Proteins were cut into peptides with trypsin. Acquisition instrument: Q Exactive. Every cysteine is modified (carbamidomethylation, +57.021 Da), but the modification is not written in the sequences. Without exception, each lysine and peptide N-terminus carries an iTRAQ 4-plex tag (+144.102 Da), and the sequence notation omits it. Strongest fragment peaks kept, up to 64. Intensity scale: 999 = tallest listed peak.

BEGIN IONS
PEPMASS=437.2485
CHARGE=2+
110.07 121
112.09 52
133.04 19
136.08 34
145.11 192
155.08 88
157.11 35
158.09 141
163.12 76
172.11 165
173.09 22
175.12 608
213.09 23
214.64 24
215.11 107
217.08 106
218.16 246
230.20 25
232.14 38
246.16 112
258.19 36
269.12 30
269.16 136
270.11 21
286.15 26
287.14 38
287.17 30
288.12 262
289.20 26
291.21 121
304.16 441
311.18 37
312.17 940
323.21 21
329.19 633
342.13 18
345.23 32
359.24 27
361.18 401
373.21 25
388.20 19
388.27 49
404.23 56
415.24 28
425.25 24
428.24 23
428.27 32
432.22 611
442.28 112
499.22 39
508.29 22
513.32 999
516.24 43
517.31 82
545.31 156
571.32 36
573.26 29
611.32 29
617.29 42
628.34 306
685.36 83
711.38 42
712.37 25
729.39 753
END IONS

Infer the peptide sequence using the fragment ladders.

The precursor sits at m/z 437.2485 with charge 2+, so the neutral mass is 872.482 Da.

The y series is read from the C-terminus and starts from water plus a proton (19.018):
y1 175.12: +156.10 = R
y2 232.14: +57.02 = G
y3 329.19: +97.05 = P
y4 442.28: +113.09 = L/I
y5 513.32: +71.04 = A
y6 628.34: +115.02 = D
Step from the final y ion to the whole peptide (MH+): 245.15 = T with the terminal +144.10

For the b series, read from the N-terminus and start from a proton (1.007):
b1 246.16: +245.15 = T with the terminal +144.10
b2 361.18: +115.02 = D
b3 432.22: +71.04 = A
b4 545.31: +113.09 = L/I
Step from the last b ion to MH+ less water: 310.17 = an unresolved gap

The match is TDAIPGR (calculated mass 872.484 Da). Caveat: nothing in these steps tells L from I.

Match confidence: 99%
Labelled peaks:
513.32 → y5
312.17 → y3-NH3
329.19 → y3
432.22 → b3
175.12 → y1
361.18 → b2
628.34 → y6
218.16 → a1
145.11 → cleaved tag
545.31 → b4
158.09 → y1-NH3
246.16 → b1
442.28 → y4
215.11 → y2-NH3
155.08 → internal PG
517.31 → a4
404.23 → a3
112.09 → R-NH3 immonium
232.14 → y2
311.18 → y3-H2O
157.11 → y1-H2O
611.32 → y6-NH3
425.25 → y4-NH3
428.24 → p-H2O^2